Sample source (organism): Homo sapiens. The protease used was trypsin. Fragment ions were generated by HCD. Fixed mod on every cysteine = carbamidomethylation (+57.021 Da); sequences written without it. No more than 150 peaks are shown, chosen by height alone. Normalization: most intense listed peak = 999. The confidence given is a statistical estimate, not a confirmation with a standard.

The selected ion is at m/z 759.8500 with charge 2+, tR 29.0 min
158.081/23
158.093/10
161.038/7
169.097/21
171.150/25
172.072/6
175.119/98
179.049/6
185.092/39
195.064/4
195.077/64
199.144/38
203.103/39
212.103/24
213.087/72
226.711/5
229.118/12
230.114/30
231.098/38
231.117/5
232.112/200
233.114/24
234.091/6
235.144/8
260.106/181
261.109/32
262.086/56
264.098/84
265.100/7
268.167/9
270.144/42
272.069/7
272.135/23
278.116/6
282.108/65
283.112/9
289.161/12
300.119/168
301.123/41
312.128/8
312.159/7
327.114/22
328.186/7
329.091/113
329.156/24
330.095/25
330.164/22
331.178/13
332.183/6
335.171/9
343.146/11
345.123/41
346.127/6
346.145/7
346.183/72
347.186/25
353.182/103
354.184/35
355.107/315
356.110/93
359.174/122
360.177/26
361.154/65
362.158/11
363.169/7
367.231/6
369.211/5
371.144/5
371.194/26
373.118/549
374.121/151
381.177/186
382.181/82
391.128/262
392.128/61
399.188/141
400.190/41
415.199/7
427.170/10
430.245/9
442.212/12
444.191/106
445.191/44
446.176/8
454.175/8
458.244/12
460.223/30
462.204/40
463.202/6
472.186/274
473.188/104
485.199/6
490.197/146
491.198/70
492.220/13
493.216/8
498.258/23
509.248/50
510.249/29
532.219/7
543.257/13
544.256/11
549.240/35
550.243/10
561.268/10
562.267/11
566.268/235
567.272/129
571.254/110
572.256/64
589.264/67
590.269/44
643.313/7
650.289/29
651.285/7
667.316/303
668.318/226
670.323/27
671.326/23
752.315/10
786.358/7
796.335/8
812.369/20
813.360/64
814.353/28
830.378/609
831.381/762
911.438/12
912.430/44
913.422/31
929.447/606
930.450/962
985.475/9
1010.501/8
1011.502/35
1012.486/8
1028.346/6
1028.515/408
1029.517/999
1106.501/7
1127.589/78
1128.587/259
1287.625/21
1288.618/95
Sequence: ETCVVVYTGYGNR selected as M+1, highly likely
Mods: only the fixed ones
Elemental formula: C65H100N18O22S
Theoretical neutral mass: 1516.6980 Da
Bonds covered: 11 of 12
Protein's organism: Homo sapiens
Measured neutral mass: 1517.685 Da (M+1 peak)
Peak annotations:
158.09	y1-NH3
171.15	int. VV-CO
172.07	int. GN
175.12	y1
199.14	int. VV
203.10	a2
213.09	b2-H2O
231.10	b2
232.11	int. CV-CO
233.11	int. CV-CO M+1
234.09	int. TC-CO
260.11	int. CV
261.11	int. CV M+1
262.09	int. TC
272.14	y2-NH3
278.12	int. GYG
289.16	y2
329.16	y3-NH3
343.15	int. TCV-H2O
346.18	y3
347.19	y3 M+1
359.17	int. CVV
360.18	int. CVV M+1
361.15	int. TCV
362.16	int. TCV M+1
373.12	b3-H2O
374.12	b3-H2O M+1
391.13	b3
392.13	b3 M+1
458.24	int. CVVV
460.22	int. TCVV
462.20	a4
472.19	b4-H2O
473.19	b4-H2O M+1
490.20	b4
491.20	b4 M+1
492.22	y4-NH3
509.25	y4
510.25	y4 M+1
549.24	y5-NH3
550.24	y5-NH3 M+1
561.27	a5
562.27	a5 M+1
566.27	y5
567.27	y5 M+1
571.25	b5-H2O
572.26	b5-H2O M+1
589.26	b5
590.27	b5 M+1
650.29	y6-NH3
667.32	y6
668.32	y6 M+1
670.32	b6-H2O
671.33	b6-H2O M+1
812.37	y7-H2O
813.36	y7-NH3
830.38	y7
831.38	y7 M+1
911.44	y8-H2O
912.43	y8-NH3
929.45	y8
930.45	y8 M+1
1010.50	y9-H2O
1011.50	y9-H2O M+1
1028.52	y9
1029.52	y9 M+1
1127.59	y10
1128.59	y10 M+1
1287.63	y11
1288.62	y11 M+1